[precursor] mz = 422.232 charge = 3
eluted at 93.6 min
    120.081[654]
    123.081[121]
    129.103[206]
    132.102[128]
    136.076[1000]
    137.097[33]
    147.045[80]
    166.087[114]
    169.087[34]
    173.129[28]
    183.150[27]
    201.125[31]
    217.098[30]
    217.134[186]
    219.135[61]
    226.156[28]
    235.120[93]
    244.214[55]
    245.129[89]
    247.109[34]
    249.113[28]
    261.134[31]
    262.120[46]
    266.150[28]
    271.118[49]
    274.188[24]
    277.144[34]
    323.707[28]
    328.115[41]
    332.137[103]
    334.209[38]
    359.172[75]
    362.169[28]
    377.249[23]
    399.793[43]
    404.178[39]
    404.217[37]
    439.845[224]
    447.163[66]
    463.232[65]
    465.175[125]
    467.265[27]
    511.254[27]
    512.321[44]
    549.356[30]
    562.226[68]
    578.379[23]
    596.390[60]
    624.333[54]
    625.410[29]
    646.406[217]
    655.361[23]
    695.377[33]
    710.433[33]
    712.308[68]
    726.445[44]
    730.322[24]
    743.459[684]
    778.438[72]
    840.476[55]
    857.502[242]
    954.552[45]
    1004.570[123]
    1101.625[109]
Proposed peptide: YPFNPPKVRF
How sure: 0.99
Modifications: none; Calculated mass: 1263.6764 Da; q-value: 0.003; Species: Homo sapiens; Order not fixed by the main ion series: K7-R9
What each peak is:
    120.081[654] (imm(F))
    123.081[121] (none)
    129.103[206] (none)
    132.102[128] (none)
    136.076[1000] (imm(Y))
    137.097[33] (none)
    147.045[80] (none)
    166.087[114] (y1)
    169.087[34] (none)
    173.129[28] (none)
    183.150[27] (none)
    201.125[31] (none)
    217.098[30] (none)
    217.134[186] (internal-PF-28)
    219.135[61] (none)
    226.156[28] (internal-PK)
    235.120[93] (none)
    244.214[55] (none)
    245.129[89] (internal-PF)
    247.109[34] (none)
    249.113[28] (none)
    261.134[31] (none)
    262.120[46] (internal-FN)
    266.150[28] (none)
    271.118[49] (none)
    274.188[24] (none)
    277.144[34] (none)
    323.707[28] (y5^2)
    328.115[41] (none)
    332.137[103] (none)
    334.209[38] (none)
    359.172[75] (internal-PFN)
    362.169[28] (none)
    377.249[23] (none)
    399.793[43] (none)
    404.178[39] (none)
    404.217[37] (none)
    439.845[224] (none)
    447.163[66] (none)
    463.232[65] (none)
    465.175[125] (none)
    467.265[27] (none)
    511.254[27] (none)
    512.321[44] (none)
    549.356[30] (y4)
    562.226[68] (none)
    578.379[23] (internal-PPKVR)
    596.390[60] (none)
    624.333[54] (none)
    625.410[29] (none)
    646.406[217] (y5)
    655.361[23] (none)
    695.377[33] (none)
    710.433[33] (none)
    712.308[68] (none)
    726.445[44] (none)
    730.322[24] (none)
    743.459[684] (y6)
    778.438[72] (none)
    840.476[55] (y7-17)
    857.502[242] (y7)
    954.552[45] (none)
    1004.570[123] (y8)
    1101.625[109] (y9)

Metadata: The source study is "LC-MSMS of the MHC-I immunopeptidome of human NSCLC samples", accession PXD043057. The biological material was derived from Homo sapiens. Conditions of this sample: material: lung tumor tissue; clinical group: non-small cell lung carcinoma; extract: MHC class I immunoprecipitation (W6/32), eluted peptides. A protease was not used on the sample before the peptides were measured. Analysis was carried out on orbitrap.